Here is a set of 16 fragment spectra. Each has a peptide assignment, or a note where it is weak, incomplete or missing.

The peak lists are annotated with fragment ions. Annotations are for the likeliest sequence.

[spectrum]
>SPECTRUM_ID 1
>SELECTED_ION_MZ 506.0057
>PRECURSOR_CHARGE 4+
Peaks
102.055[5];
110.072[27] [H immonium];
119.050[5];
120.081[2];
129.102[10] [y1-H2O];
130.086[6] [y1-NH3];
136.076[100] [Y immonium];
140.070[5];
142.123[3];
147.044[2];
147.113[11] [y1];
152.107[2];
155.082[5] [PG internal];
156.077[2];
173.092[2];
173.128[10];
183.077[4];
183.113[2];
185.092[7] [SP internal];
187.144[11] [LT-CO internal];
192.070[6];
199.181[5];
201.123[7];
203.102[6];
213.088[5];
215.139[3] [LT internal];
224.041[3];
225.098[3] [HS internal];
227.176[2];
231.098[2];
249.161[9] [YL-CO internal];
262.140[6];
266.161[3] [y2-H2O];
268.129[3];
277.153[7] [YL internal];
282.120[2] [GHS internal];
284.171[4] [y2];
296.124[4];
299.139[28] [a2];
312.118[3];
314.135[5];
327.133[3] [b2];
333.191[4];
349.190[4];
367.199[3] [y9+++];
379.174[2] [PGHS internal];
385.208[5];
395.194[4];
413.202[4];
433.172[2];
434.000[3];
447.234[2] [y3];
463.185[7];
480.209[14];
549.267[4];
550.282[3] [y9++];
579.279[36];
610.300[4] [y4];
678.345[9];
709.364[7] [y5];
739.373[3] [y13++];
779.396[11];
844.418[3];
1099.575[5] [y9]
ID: YYLTPGHSPGHVVYYHK at M+3
ID confidence: secure, 98%
Next best: none in contention
Elemental formula: C97H132N24O24; Monoisotopic mass: 2016.9846 Da; Protein match: Probable metallo-hydrolase YybB (yybB, P37502); Position in protein: 133-149; Observed mass: 2019.994 Da (M+3 peak)

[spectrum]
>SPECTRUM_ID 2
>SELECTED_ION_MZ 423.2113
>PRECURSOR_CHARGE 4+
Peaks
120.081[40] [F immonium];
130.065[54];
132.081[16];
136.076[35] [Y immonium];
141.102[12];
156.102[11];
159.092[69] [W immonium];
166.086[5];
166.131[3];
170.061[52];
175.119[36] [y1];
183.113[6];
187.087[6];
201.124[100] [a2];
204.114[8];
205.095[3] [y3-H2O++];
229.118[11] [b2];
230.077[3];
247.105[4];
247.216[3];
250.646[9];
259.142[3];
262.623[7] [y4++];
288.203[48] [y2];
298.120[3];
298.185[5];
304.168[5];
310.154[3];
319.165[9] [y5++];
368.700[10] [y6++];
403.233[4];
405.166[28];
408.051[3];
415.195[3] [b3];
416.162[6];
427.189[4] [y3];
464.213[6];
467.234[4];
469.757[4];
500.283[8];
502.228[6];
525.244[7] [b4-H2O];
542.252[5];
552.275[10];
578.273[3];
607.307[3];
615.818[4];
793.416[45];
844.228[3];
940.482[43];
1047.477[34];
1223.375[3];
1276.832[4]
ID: DIWQYFTVLPDIR with an aluminium ion in place of three protons (+23.958 Da); the site is not settled
ID confidence: probable, 90%
Next best: none in contention
Protein match: GMP synthase [glutamine-hydrolyzing] (guaA, P29727); Position in protein: 431-443; Observed mass: 1688.816 Da

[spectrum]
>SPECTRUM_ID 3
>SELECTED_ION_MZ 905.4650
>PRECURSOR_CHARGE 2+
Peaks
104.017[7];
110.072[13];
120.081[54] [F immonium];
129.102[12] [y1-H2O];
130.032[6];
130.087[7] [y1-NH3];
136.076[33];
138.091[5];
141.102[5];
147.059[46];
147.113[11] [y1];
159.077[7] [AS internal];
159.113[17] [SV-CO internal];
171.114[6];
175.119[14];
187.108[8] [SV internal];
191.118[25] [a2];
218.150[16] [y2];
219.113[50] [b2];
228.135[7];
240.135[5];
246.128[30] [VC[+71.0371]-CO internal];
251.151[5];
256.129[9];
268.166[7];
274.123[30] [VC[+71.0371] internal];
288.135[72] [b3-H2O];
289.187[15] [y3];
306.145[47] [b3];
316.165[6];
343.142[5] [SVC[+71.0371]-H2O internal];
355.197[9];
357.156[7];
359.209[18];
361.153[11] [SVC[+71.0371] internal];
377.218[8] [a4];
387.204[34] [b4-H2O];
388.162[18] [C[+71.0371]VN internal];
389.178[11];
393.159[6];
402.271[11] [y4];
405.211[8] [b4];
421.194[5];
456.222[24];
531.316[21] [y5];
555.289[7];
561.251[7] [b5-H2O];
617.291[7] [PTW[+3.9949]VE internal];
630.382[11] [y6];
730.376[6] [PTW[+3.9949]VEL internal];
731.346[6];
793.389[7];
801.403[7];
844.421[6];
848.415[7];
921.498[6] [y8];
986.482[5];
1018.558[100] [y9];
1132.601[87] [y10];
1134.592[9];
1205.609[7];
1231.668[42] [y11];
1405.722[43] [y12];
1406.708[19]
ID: FASVC[+71.0371]VNPTW[+3.9949]VELAAK
ID confidence: uncertain, 40%
Next best: none in contention
Observed mass: 1808.915 Da

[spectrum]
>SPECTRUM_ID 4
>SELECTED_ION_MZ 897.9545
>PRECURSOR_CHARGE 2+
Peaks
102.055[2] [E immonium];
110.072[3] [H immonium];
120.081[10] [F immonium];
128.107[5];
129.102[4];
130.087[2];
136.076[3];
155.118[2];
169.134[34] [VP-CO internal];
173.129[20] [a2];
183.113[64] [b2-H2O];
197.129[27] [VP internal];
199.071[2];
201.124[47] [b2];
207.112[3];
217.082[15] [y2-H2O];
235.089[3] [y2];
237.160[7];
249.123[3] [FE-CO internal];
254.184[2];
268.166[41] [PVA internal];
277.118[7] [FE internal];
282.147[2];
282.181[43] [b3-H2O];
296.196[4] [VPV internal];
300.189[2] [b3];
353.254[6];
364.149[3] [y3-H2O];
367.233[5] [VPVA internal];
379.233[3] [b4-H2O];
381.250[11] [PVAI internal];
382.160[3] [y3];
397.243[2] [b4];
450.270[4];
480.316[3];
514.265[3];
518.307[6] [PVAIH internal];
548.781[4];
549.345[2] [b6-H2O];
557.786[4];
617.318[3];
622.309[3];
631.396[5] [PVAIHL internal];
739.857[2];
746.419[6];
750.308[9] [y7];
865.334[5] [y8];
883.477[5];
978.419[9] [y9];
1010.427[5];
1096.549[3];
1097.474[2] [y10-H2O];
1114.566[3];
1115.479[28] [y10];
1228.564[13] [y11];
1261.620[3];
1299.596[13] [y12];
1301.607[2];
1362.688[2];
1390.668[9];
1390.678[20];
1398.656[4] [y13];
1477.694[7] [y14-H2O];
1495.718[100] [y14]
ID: VTVPVAIHLDHGSSFES
ID confidence: secure, 99%
Next best: none in contention
Elemental formula: C80H123N21O26; Monoisotopic mass: 1793.8948 Da; Precursor error: -0.2 ppm; Protein match: Probable fructose-bisphosphate aldolase (fbaA, P13243); Position in protein: 76-92; Observed mass: 1793.894 Da

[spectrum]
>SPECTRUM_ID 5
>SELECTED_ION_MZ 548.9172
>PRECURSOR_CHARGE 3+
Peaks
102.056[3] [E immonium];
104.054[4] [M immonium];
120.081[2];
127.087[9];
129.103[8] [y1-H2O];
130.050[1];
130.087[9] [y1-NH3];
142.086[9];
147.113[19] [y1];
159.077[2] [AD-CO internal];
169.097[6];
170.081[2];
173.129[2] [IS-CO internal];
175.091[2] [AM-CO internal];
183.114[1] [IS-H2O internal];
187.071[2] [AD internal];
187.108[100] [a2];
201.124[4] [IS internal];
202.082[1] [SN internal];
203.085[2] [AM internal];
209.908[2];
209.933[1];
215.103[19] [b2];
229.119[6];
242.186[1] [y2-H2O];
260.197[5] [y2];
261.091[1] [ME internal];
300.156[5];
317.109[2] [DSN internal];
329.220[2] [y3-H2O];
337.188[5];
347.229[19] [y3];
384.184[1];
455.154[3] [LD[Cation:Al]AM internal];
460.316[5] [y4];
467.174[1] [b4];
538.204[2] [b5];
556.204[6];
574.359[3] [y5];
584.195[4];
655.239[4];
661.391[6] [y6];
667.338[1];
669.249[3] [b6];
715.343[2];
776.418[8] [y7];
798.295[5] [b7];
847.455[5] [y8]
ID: DVLDAMEADSNISLK, carrying an aluminium ion in place of three protons (+23.958 Da) at an undetermined site
ID confidence: probable, 90%
Next best: none in contention
Protein match: Glycerol kinase (glpK, P18157); Position in protein: 389-403; Observed mass: 1643.730 Da

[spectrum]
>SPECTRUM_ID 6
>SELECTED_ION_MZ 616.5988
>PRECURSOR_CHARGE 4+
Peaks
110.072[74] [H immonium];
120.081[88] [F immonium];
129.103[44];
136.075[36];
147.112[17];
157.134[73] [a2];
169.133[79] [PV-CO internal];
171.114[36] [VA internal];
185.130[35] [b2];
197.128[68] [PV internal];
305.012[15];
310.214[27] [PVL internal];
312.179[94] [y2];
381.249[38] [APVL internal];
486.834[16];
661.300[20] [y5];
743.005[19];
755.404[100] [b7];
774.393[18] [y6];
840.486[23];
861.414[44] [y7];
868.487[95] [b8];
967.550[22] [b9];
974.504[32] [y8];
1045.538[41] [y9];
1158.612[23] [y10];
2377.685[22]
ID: AIVRDGE[Methyl]IVAAPVLALSLSFDHR
ID confidence: outside chance, 35%
Next best: AIVR[Methyl]DGEIVAAPVLALSLSFDHR - outside chance, 30%; AIVRD[Methyl]GEIVAAPVLALSLSFDHR - outside chance, 20%
Same sequence; the site is what is uncertain.
Protein match: Dihydrolipoyllysine-residue acetyltransferase component of pyruvate dehydrogenase complex (pdhC, P21883); Position in protein: 392-414; Observed mass: 2462.366 Da

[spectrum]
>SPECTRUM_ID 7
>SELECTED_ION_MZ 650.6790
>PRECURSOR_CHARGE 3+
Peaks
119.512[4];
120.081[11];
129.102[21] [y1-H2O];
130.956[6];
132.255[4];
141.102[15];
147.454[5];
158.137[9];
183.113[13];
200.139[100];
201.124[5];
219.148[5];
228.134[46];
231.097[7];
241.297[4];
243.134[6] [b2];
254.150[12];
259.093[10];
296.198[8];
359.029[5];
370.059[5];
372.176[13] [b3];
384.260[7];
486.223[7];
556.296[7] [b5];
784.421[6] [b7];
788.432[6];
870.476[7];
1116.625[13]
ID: EIELAEVRLRISDYDK at M+1
ID confidence: uncertain, 50%
Next best: none in contention
Observed mass: 1949.015 Da (M+1 peak)

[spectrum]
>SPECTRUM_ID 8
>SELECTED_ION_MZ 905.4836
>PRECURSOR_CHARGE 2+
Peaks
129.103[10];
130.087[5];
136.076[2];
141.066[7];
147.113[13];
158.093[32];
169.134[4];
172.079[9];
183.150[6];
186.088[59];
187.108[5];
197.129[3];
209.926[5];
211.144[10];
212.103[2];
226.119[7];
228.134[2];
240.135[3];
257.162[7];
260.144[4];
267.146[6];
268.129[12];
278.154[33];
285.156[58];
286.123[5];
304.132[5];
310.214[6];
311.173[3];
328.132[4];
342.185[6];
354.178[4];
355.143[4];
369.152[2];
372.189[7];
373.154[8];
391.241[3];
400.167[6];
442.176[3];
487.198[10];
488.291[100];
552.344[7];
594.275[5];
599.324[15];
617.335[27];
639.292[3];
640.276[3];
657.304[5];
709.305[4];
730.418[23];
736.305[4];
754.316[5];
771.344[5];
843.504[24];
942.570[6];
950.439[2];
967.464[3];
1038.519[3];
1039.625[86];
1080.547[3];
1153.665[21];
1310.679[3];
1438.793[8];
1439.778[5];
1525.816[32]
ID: unidentified
Observed mass: 1808.953 Da

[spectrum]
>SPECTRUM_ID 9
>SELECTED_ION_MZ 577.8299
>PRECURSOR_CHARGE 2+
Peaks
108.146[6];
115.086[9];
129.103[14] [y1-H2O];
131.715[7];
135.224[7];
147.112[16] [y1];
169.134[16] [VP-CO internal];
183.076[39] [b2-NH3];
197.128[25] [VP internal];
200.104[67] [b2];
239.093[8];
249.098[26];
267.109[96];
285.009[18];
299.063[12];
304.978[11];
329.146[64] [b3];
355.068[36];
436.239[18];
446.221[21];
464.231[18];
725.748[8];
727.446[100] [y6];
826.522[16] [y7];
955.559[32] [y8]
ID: AQEVPE[Methyl]AIRK
ID confidence: outside chance, 20%
Next best: AQEVPEAIR[Methyl]K - outside chance, 15%
Same sequence; the site is what is uncertain.
Observed mass: 1153.645 Da

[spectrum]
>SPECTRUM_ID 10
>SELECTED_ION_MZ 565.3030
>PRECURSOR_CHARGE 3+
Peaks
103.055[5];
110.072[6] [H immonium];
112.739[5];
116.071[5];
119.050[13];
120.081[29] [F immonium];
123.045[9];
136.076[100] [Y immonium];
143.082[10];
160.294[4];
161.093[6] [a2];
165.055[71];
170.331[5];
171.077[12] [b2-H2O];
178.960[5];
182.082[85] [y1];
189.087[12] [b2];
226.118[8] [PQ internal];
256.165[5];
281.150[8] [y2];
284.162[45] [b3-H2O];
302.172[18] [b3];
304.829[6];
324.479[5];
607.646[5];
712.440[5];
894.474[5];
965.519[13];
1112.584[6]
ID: STIFPQFIGHTIAVY
ID confidence: probable, 90%
Next best: none in contention
Elemental formula: C82H120N18O21; Monoisotopic mass: 1692.8875 Da; Precursor error: -0.2 ppm; Protein match: Small ribosomal subunit protein uS19 (rpsS, P21476); Position in protein: 38-52; Observed mass: 1692.887 Da

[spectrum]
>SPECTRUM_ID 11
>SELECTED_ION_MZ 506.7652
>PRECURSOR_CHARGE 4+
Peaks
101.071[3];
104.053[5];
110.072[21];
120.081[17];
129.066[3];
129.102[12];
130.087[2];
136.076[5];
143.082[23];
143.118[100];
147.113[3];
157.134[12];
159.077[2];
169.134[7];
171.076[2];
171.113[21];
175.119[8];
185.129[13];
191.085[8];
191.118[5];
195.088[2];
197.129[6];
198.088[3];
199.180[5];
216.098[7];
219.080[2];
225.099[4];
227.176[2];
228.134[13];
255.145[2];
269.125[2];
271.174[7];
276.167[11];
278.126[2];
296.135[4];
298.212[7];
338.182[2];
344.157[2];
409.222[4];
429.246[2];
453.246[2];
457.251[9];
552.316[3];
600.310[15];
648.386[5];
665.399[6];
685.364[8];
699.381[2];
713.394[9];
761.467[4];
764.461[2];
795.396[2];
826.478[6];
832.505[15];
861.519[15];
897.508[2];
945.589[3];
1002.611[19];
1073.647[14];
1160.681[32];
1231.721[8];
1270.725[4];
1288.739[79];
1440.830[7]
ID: no peptide assigned
Observed mass: 2023.032 Da

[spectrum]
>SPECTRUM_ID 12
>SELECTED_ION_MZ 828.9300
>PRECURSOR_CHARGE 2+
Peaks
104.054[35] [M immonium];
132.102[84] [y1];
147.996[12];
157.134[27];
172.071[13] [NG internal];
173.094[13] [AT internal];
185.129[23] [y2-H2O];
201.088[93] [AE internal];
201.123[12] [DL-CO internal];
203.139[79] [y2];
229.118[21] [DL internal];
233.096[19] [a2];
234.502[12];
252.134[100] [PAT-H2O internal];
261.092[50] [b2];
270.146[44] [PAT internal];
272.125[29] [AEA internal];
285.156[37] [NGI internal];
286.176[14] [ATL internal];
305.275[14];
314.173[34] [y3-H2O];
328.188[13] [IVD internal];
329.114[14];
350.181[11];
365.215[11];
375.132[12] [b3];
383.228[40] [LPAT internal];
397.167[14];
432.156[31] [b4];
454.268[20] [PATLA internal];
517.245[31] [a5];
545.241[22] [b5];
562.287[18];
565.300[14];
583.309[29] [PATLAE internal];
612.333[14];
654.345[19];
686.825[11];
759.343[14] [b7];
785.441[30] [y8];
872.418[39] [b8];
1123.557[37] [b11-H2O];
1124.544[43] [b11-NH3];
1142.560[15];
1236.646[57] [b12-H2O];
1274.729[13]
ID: MENGIVDLPATLAEAL
ID confidence: secure, 99%
Next best: none in contention
Elemental formula: C72H121N17O25S; Monoisotopic mass: 1655.8440 Da; Precursor error: +0.9 ppm; Protein match: Glutamine synthetase (glnA, P12425); Position in protein: 381-396; Observed mass: 1655.845 Da

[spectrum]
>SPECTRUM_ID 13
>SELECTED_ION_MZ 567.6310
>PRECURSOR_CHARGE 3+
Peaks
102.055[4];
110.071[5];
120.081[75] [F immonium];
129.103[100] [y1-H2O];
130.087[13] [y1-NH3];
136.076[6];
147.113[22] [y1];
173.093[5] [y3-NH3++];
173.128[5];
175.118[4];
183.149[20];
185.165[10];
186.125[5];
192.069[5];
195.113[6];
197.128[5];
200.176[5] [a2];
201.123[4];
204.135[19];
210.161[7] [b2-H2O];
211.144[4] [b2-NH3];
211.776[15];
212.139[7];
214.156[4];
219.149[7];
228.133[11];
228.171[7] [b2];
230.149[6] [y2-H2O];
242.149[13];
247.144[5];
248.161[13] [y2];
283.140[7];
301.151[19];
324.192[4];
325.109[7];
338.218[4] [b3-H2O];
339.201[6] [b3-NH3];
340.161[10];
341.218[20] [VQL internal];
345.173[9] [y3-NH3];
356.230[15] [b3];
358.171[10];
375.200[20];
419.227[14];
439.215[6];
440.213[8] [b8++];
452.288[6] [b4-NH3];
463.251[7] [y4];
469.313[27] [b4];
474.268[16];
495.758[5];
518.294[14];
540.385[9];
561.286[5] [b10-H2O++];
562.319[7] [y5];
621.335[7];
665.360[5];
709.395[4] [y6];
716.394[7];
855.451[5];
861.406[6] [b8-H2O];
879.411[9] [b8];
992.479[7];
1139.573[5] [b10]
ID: KVQLVGDDLFVTNTK and an aluminium ion in place of three protons (+23.958 Da), position not fixed by the fragments
ID confidence: probable, 90%
Next best: none in contention
Protein match: Enolase (eno, P37869); Position in protein: 308-322; Observed mass: 1699.871 Da

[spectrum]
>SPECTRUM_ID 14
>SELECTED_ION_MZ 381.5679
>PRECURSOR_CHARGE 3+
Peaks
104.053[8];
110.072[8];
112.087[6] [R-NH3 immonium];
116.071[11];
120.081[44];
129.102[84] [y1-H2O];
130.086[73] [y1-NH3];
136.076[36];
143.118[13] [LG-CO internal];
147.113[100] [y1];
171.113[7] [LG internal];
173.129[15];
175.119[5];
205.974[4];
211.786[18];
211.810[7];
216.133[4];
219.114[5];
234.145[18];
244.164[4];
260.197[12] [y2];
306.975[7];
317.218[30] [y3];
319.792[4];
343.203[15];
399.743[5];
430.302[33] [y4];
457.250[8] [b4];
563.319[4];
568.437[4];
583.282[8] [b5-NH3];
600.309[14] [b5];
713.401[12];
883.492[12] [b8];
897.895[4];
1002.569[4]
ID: GKRDE[Methyl]LLGLK
ID confidence: favoured, 70%
Next best: GKR[Methyl]DELLGLK - outside chance, 10%; GKRD[Methyl]ELLGLK - outside chance, 5%
Same sequence; the site is what is uncertain.
Protein match: DNA-directed RNA polymerase subunit beta' (rpoC, P37871); Position in protein: 1153-1162; Observed mass: 1141.682 Da

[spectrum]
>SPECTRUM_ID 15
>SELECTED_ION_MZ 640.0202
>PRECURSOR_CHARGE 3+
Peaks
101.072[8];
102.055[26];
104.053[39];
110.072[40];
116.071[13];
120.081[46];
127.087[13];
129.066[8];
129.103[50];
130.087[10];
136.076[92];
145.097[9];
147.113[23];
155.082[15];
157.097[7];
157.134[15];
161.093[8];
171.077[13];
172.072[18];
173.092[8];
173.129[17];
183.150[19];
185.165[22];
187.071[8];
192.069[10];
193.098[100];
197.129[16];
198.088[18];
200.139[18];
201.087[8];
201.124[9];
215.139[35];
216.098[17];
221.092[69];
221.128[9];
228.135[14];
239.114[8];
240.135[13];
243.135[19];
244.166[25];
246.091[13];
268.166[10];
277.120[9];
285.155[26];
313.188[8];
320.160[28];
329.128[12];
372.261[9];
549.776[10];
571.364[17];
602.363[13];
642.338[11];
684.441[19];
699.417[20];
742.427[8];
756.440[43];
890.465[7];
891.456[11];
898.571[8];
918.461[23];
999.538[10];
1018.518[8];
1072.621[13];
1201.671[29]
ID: unassigned
Observed mass: 1917.039 Da

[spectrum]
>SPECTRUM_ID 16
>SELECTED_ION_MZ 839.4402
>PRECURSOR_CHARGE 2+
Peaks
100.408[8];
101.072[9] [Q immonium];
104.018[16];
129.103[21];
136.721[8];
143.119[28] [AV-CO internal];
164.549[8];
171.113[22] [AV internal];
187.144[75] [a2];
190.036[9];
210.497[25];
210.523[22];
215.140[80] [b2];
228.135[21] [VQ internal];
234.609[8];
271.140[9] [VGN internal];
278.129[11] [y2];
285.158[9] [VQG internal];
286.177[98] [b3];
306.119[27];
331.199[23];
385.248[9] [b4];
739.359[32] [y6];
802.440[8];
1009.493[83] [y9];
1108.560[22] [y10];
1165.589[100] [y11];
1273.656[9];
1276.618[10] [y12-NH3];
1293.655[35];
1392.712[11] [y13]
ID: TIAVQGVGNVAYNLCR
ID confidence: probable, 90%
Next best: none in contention
Protein match: Leucine dehydrogenase (yqiT, P54531); Position in protein: 175-190; Observed mass: 1676.866 Da

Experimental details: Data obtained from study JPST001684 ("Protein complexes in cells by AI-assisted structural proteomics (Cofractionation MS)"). Sample from Bacillus subtilis subsp. subtilis str. 168. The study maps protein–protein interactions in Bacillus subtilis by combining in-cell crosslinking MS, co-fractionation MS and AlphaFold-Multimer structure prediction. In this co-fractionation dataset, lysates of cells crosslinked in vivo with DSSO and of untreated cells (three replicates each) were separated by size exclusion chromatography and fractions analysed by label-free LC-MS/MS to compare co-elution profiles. The protease used was trypsin. What were the spectra measured on? Q Exactive.